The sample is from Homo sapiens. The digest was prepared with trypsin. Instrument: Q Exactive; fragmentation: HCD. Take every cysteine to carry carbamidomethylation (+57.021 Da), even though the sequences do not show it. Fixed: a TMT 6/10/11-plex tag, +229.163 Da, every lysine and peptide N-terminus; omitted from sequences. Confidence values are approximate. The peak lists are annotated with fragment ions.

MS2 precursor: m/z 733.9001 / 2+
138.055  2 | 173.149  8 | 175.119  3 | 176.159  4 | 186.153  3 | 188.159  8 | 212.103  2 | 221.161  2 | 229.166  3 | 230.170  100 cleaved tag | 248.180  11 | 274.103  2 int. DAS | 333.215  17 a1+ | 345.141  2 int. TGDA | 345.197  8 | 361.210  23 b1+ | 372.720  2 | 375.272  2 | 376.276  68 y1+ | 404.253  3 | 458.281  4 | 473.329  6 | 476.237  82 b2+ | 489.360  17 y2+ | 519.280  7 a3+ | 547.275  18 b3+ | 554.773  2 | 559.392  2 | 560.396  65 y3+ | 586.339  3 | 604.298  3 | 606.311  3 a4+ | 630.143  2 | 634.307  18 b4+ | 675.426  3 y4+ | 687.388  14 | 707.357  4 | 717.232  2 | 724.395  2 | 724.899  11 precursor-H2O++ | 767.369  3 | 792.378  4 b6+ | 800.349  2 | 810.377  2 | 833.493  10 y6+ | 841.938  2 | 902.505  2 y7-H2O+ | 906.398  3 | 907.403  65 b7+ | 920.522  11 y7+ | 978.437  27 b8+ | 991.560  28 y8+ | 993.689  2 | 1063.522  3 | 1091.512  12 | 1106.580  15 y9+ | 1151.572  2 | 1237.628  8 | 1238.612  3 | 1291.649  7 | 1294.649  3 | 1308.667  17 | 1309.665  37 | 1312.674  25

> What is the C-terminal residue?
Lysine [K].

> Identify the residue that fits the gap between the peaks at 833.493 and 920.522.
Delta = 87.029; match: serine (S) (residue mass 87.032).

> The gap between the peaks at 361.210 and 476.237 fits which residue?
The two peaks differ by 115.027; this matches aspartate (D), residue mass 115.027.

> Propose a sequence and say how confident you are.
MDASTGDAIK
Match confidence: high
Competing matches: none close

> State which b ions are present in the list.
b1, b2, b3, b4, b6, b7 and b8.